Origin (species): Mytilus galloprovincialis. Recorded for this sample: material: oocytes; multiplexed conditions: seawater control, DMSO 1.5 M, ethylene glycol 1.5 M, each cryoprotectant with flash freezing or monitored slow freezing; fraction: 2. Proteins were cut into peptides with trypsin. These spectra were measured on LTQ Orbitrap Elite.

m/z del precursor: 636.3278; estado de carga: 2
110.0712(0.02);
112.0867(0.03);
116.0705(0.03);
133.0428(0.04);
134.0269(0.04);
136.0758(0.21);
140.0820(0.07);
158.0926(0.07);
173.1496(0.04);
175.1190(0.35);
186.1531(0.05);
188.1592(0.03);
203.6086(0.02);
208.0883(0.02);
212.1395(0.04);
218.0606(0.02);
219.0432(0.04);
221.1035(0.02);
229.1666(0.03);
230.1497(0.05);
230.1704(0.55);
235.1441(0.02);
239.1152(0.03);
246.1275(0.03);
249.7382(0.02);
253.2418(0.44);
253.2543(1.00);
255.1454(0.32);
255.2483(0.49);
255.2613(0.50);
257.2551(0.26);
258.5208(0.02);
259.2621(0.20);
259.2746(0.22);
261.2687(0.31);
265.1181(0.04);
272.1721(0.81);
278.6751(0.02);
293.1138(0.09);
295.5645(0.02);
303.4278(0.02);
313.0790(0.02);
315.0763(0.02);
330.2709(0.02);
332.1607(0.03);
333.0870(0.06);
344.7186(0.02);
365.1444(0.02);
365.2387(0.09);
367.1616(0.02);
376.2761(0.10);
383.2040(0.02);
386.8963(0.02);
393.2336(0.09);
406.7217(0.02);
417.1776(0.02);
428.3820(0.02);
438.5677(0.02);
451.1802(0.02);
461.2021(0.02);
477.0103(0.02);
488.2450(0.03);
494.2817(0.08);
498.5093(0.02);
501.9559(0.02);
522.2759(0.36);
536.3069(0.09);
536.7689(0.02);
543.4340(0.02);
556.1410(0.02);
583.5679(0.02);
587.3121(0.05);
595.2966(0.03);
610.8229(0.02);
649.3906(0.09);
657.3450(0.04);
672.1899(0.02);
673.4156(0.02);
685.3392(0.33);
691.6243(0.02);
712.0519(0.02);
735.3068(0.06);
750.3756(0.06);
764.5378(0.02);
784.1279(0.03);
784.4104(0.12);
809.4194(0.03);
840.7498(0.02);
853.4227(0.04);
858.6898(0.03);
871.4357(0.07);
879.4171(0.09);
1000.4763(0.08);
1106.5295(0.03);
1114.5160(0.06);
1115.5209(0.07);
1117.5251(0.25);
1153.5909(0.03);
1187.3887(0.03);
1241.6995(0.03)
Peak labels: y1 +R 175.1190, y2 +P 272.1721, y4 +SE 488.2450, y5 +V 587.3121, y6 +Y 750.3756, y7 +E 879.4171, b1 +[TMT6plex]-Y 393.2336, b2 +E 522.2759, b3 +Y 685.3392, b4 +V 784.4104, b5 +S 871.4357, b6 +E 1000.4763, y1-NH3 158.0926, y2-NH3 255.1454, y3-H2O 383.2040, b5-H2O 853.4227, a1 365.2387, a2 494.2817, a3 657.3450, immonium R-NH3 112.0867, immonium Y 136.0758, tag ion 230.1704
Sequence: [TMT6plex]-YEYVSEPR
Match confidence: very strong, 99%
Mods: a TMT 6/10/11-plex tag on the N-terminus
Error: +1.1 ppm
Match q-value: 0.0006
From protein: LIM zinc-binding domain-containing protein (MGAL_10B005440, A0A8B6GV25)
Order not fixed by the main ion series: none